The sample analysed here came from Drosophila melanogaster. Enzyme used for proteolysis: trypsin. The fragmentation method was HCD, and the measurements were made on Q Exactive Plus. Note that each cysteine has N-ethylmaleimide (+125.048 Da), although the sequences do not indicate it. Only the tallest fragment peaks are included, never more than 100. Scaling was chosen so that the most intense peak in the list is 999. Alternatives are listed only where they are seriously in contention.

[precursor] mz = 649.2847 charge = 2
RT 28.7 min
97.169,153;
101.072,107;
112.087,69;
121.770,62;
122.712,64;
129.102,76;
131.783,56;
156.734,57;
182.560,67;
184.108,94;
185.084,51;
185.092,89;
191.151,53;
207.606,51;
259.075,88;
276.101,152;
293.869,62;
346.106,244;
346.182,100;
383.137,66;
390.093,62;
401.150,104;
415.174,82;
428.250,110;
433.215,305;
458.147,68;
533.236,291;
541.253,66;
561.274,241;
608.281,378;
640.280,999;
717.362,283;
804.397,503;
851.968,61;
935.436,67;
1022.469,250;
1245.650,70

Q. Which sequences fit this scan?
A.
#1 QM(+15.99)SMSGVQSGGGR (prob. 99%)

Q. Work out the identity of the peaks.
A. y4 346.182 | y5 433.215 | y6 561.274 | y8 717.362 | y9 804.397 | y10 935.436 | y11 1022.469 | b2 276.101 | b2-NH3 259.075 | b3-NH3 346.106 | a1 101.072 | p-H2O^2 640.280 | imm. R-NH3 112.087

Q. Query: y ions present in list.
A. y4, y5, y6, y8, y9, y10 and y11.

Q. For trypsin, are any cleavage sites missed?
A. Missed sites: 0.

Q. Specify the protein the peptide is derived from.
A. Eukaryotic translation initiation factor 4G1, isoform B (eIF4G1, A8DZ29), residues 941 to 953.